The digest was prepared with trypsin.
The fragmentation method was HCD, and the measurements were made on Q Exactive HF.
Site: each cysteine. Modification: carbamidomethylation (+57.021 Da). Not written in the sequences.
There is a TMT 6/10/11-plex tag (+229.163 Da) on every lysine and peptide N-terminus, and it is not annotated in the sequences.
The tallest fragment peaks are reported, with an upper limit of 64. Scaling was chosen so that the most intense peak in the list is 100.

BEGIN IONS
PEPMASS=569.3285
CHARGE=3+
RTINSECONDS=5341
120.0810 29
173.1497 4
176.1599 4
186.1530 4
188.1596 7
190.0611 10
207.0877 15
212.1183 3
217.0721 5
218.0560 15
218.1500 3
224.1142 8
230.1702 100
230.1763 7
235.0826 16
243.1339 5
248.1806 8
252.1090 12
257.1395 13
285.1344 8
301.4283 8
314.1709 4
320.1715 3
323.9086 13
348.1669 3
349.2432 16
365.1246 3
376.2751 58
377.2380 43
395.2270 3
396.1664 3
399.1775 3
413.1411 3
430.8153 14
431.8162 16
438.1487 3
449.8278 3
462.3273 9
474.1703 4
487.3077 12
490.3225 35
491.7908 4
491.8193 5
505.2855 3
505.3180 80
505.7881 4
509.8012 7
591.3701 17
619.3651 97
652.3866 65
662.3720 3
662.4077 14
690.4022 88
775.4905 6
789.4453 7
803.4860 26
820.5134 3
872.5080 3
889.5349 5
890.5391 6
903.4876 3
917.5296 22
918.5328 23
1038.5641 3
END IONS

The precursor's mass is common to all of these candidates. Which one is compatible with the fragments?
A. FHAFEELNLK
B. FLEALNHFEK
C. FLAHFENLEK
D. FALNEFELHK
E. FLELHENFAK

Select B (FLEALNHFEK). Count of matched b and y ions: 2 for A, 12 for B, 4 for C, 2 for D and 4 for E.

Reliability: 99%
What each peak is: 120.0810 = F immonium, 224.1142 = int NH-CO, 230.1702 = cleaved tag, 243.1339 = int LE, 252.1090 = int NH, 257.1395 = int HF-CO, 285.1344 = int HF, 314.1709 = int LEA, 349.2432 = a1, 376.2751 = y1, 377.2380 = b1, 395.2270 = y4++, 399.1775 = int NHF, 462.3273 = a2, 487.3077 = y2-H2O, 490.3225 = b2, 505.3180 = y2, 591.3701 = a3, 619.3651 = b3, 652.3866 = y3, 662.4077 = a4, 690.4022 = b4, 775.4905 = a5, 789.4453 = y4, 803.4860 = b5, 889.5349 = a6, 903.4876 = y5, 917.5296 = b6, 918.5328 = b6 iso1